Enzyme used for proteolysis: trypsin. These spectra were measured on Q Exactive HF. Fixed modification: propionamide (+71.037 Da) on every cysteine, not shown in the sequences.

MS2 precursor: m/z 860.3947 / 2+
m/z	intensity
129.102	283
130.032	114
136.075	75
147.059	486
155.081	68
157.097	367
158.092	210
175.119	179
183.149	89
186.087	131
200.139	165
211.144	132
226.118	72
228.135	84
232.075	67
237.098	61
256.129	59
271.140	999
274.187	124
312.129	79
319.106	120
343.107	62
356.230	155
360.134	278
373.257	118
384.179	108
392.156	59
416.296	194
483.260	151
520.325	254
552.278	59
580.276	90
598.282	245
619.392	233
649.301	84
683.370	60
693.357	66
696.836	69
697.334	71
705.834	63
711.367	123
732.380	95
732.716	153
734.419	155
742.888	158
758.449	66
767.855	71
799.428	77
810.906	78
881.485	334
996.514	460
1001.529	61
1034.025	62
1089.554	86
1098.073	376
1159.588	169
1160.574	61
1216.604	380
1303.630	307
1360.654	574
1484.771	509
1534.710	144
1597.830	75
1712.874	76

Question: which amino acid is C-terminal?
R, that is, arginine.

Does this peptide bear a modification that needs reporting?
None to report.

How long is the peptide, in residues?
A total of 15 residues.

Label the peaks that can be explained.
Imm-Y at 136.075, a2 at 158.092, y1 at 175.119, b2 at 186.087, y2 at 274.187, int. CGS at 319.106, b3-NH3 at 343.107, y3-NH3 at 356.230, b3 at 360.134, y3 at 373.257, y4 at 520.325, y5 at 619.392, y6 at 734.419, y13++ at 767.855, y7 at 881.485, y8 at 996.514, y9 at 1159.588, y10 at 1216.604, y11 at 1303.630, y12 at 1360.654, y13 at 1534.710

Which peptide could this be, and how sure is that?
1. NACGSGYDFDVFVVR	confident

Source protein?
NADH dehydrogenase [ubiquinone] flavoprotein 1, mitochondrial (NDUFV1, P25708), residues 185 to 199.

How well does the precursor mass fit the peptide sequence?
m/z (calc) = 860.3934; error = +1.5 ppm.

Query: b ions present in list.
b2 and b3.

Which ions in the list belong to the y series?
y1, y2, y3, y4, y5, y6, y7, y8, y9, y10, y11, y12 and y13.